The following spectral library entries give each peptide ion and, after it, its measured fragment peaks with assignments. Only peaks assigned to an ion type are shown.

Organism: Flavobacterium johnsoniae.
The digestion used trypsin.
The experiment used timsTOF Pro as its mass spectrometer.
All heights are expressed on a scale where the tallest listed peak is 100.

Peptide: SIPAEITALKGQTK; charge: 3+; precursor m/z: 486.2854
298.140 32 internal PAE
415.221 12 internal AEIT
433.240 36 y4+
480.297 11 y9++
544.820 16 y10++
561.338 18 y5+
580.333 33 y11++
628.864 100 y12++
674.416 10 y6+
745.459 60 y7+
846.507 56 y8+
959.591 35 y9+
ID confidence: 0.99

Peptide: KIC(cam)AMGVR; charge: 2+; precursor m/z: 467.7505
224.173 5 b2-H2O+
331.213 5 y3+
533.284 6 y5+
661.321 3 b6+
693.317 100 y6+
806.399 52 y7+
ID confidence: 0.98